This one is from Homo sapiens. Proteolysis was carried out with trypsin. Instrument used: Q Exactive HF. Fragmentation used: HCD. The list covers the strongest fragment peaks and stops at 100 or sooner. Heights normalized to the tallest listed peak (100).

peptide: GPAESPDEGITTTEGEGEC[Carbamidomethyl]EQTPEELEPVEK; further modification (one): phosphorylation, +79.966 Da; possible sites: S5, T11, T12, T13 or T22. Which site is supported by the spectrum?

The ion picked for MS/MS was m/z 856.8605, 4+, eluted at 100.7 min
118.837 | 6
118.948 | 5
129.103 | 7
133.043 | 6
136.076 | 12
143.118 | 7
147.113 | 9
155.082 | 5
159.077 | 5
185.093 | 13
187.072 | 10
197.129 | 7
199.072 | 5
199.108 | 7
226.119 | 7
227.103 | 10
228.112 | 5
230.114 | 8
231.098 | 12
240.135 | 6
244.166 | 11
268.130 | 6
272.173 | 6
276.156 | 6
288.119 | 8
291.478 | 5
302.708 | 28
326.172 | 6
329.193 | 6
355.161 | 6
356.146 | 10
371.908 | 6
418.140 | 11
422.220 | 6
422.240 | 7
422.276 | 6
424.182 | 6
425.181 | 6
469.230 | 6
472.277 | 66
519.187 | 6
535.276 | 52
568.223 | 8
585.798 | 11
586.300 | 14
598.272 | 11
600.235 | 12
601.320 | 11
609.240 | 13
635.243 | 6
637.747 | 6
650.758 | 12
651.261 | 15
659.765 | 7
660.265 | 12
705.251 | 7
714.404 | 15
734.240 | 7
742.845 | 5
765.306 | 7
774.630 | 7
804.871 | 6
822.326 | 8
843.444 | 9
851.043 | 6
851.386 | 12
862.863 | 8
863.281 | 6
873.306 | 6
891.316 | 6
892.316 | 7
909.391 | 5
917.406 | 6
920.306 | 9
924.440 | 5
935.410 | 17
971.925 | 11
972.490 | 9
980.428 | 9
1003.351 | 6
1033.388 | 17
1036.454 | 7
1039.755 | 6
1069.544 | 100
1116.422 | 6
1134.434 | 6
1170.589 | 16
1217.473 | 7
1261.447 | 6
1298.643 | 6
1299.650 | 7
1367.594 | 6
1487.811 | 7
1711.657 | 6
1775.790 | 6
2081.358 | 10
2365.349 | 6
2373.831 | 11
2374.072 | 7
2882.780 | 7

The assignment to S5 agrees with b7 at 734.240, b9 at 920.306 and b10 at 1033.388, while the assignment to T11 does not. Localization to S5 is in line with b7 at 734.240, b9 at 920.306 and b10 at 1033.388; localization to T12 is not. Take b7 at 734.240, b9 at 920.306 and b10 at 1033.388: this evidence fits S5 and not T13. The modification resides on S5; written in full, GPAES[Phospho]PDEGITTTEGEGEC[Carbamidomethyl]EQTPEELEPVEK.

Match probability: 99%
Annotation: y1 at 147.11, y2 at 276.16, y4 at 472.28, y5 at 601.32, y6 at 714.40, y7 at 843.44, y8 at 972.49, y9 at 1069.54, y9++ at 535.28, y10 at 1170.59, y10++ at 585.80, y11 at 1298.64, y17++ at 980.43, b2 at 155.08, b3 at 226.12, b4 at 355.16, b7 at 734.24, b8 at 863.28, b9 at 920.31, b10 at 1033.39, b11 at 1134.43, y1-H2O at 129.10, b5-H3PO4 at 424.18, b8-H3PO4 at 765.31, b9-H3PO4 at 822.33, b10-H3PO4 at 935.41, b11-H3PO4 at 1036.45, b11-H2O at 1116.42, b12-H2O at 1217.47, b14-H3PO4 at 1367.59, int(EG-CO) at 159.08, int(EG) at 187.07, int(PV) at 197.13, int(TP) at 199.11, int(PE) at 227.10, int(QT) at 230.11, int(TE) at 231.10, int(TEG) at 288.12, int(EPV) at 326.17, int(PEE) at 356.15, int(C[Carbamidomethyl]EQ) at 418.14, int(PEEL) at 469.23, int(C[Carbamidomethyl]EQT) at 519.19, int(PEELE) at 598.27, imm C(cam) at 133.04, y10++ 13C at 586.30, y11 13C at 1299.65